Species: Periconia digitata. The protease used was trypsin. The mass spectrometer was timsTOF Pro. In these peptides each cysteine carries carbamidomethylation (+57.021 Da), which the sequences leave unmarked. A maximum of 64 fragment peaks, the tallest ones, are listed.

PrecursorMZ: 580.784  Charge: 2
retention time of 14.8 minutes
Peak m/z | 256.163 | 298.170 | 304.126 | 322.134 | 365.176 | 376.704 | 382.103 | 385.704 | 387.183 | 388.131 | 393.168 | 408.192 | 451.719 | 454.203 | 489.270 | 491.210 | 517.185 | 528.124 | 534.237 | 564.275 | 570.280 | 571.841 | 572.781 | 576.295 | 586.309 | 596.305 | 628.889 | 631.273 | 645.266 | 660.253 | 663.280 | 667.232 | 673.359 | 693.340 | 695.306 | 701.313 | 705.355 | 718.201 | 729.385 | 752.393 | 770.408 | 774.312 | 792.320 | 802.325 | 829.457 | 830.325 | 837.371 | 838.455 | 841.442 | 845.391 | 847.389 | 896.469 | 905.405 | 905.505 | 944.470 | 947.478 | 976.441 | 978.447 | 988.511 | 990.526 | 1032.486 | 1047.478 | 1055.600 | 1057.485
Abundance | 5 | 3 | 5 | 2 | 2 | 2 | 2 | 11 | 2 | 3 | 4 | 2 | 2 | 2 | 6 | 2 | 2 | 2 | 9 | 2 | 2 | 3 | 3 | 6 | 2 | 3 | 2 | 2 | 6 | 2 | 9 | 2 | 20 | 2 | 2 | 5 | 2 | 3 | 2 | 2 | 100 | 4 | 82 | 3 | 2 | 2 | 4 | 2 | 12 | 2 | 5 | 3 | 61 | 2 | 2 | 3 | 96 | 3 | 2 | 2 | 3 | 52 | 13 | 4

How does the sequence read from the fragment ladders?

The precursor sits at m/z 580.784 with charge 2+, so the neutral mass is 1159.553 Da.

For the y series, read from the C-terminus and start from water plus a proton (19.018):
y? 534.237: +515.219 = a gap (residues unknown)
y? 663.280: +129.043 = E
y? 792.320: +129.040 = E
y? 905.405: +113.085 = L/I
y? 976.441: +71.036 = A
y? 1047.478: +71.037 = A
From the final y ion to the full peptide (MH+): 113.08 = L/I

Putting the steps together: LAALEE<515.219>. This is not a full sequence. L is written for L/I.

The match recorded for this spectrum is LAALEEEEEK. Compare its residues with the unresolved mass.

- EEEK: calculated 515.223, observed 515.219
Peptide mass: 1159.561 Da (calculated).

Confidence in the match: firm, 99%
Marked peaks:
b3: 256.16
y3-H2O: 387.18
int. EEE: 388.13
y4: 534.24
y5-H2O: 645.27
y5: 663.28
y6-H2O: 774.31
y6: 792.32
y7: 905.41
y8: 976.44
y9: 1047.48